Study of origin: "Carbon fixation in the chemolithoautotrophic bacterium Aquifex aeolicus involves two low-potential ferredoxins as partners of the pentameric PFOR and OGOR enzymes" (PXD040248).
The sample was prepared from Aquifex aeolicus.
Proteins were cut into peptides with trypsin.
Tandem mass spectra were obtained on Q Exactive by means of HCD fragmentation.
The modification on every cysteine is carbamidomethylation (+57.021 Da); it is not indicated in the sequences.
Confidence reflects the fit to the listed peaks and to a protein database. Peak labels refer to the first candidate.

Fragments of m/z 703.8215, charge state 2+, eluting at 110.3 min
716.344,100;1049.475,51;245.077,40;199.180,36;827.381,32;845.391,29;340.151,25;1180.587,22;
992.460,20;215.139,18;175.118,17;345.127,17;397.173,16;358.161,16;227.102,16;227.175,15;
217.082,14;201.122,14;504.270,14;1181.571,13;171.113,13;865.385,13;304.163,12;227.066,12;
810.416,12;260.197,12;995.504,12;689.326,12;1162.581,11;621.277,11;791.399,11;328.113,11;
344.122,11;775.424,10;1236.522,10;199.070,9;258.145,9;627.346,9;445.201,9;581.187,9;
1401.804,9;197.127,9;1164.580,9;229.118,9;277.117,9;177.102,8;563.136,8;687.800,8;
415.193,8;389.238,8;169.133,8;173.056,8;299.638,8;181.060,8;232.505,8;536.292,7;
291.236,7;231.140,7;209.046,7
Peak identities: y6 = 716.344, y9 = 1049.475, b2 = 245.077, y7-H2O = 827.381, y7 = 845.391, b3-H2O = 340.151, y8 = 992.460, b4-H2O = 397.173, b3 = 358.161, internal-EP = 227.102, a2 = 217.082, internal-DL-CO = 201.122, y4 = 504.270, internal-LG = 171.113, b2-H2O = 227.066, y10 = 1162.581, internal-PDD = 328.113, y2-H2O = 258.145, internal-DL = 229.118, internal-FE = 277.117, y3 = 389.238
Match: EDLGFEPDDLEK [99%]
Mods: none; Calculated mass: 1405.6249 Da; Precursor mass error: +2.5 ppm; Share of listed intensity explained: 53%; Bonds covered: 7 of 11; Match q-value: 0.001; Order not fixed by the main ion series: E1-D2, P7-D8, L10-K12